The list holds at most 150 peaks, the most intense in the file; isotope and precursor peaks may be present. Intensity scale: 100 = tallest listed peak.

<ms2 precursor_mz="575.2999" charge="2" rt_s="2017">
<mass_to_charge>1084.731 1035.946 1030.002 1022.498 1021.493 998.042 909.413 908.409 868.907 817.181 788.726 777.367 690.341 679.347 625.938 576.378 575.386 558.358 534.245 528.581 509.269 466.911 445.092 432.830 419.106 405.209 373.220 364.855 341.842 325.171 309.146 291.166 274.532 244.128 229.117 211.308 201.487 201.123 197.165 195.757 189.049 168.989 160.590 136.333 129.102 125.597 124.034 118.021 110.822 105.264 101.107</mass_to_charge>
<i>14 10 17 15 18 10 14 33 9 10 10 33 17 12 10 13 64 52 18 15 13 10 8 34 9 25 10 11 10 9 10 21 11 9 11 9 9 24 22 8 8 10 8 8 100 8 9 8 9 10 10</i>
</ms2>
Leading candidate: KLMSGVENSGK
Estimated confidence: 99%
Modifications: none
Elemental formula: C47H84N14O17S
Calculated monoisotopic mass: 1148.5860 Da
Mass error: -0.6 ppm
Matched intensity: 38%
Species: Homo sapiens
Measured neutral mass: 1148.585 Da
Stretches of unproven order: G5-V6, S9-K11
Ion assignments:
129.102	y1-H2O
908.409	y9
777.367	y8
405.209	y4
291.166	y3
534.245	y5
1021.493	y10
690.341	y7
1022.498	y10 13C
909.413	y9 13C
101.107	a1
373.220	b3
244.128	int SGV

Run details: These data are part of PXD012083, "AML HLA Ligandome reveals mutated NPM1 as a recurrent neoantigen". Sample species: Homo sapiens. Experimental condition: material: peripheral blood mononuclear cells; clinical group: acute myeloid leukemia; extract: HLA-bound peptides (immunoprecipitation). The peptides were analyzed without enzymatic digestion. MS2 fragmentation method: HCD.